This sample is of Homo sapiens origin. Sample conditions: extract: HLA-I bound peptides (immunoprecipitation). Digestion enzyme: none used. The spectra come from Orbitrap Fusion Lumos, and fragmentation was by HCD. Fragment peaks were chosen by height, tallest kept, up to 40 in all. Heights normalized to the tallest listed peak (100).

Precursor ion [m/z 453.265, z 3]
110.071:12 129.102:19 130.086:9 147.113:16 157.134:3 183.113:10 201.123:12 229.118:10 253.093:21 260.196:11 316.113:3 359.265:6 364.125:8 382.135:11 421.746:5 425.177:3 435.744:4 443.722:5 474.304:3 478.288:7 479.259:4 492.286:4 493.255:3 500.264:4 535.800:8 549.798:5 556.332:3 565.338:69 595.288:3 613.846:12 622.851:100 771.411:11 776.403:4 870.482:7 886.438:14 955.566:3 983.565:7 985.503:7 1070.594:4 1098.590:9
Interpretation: LDGGVRKGTDVLK (prob. 90%)
Bonds covered: 5 of 12
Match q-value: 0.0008
Source protein: 2-Hydroxyacid oxidase 1 (HAO1, Q9UJM8)
Protein positions: 290-302
Protein's organism: Homo sapiens
Neutral mass: 1356.773 Da
Residues the ladder does not order: G3-D10
Fragment assignments: 129.10 [y(1)-H2O]; 130.09 [y(1)-NH3]; 147.11 [y(1)]; 201.12 [a(2)]; 229.12 [b(2)]; 260.20 [y(2)]; 359.27 [y(3)]; 500.26 [b(10)++]; 549.80 [b(11)++]; 556.33 [y(11)-H2O++]; 565.34 [y(11)++]; 613.85 [y(12)-H2O++]; 622.85 [y(12)++]; 1070.59 [a(11)]; 1098.59 [b(11)]